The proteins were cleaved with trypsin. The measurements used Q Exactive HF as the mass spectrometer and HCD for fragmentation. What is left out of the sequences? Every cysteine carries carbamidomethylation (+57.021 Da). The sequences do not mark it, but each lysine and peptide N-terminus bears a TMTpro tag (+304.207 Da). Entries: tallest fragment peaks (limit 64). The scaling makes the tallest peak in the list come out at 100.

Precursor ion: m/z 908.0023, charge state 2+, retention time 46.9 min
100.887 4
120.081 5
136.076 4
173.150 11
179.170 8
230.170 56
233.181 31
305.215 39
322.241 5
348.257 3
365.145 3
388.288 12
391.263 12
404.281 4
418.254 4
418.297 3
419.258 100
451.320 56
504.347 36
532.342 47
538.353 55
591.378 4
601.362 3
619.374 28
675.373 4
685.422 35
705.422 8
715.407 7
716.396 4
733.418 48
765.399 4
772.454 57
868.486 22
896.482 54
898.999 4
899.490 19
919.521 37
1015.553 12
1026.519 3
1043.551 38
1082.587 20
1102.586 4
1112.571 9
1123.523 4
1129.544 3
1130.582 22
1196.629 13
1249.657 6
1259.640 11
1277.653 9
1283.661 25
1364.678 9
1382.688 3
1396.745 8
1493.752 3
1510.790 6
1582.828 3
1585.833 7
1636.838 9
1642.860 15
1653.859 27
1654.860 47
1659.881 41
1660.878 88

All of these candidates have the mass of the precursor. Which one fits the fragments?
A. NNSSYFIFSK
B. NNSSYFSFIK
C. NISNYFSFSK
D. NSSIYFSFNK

It's C: NISNYFSFSK.

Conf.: 99%
Fragment assignments: imm. F (120.08), imm. Y (136.08), cleaved tag (305.22), internal SNY (365.15), a_1 (391.26), b_1 (419.26), y_1 (451.32), a_2 (504.35), b_2 (532.34), y_2 (538.35), a_3 (591.38), b_3-H2O (601.36), b_3 (619.37), y_3 (685.42), a_4 (705.42), b_4-H2O (715.41), b_4-NH3 (716.40), b_4 (733.42), y_4 (772.45), a_5 (868.49), b_5 (896.48), p-H2O²⁺ (899.00), p-NH3²⁺ (899.49), y_5 (919.52), a_6 (1015.55), b_6-NH3 (1026.52), b_6 (1043.55), y_6 (1082.59), a_7 (1102.59), b_7-H2O (1112.57), b_7 (1130.58), y_7 (1196.63), a_8 (1249.66), b_8-H2O (1259.64), b_8 (1277.65), y_8 (1283.66), b_9 (1364.68), y_9 (1396.75)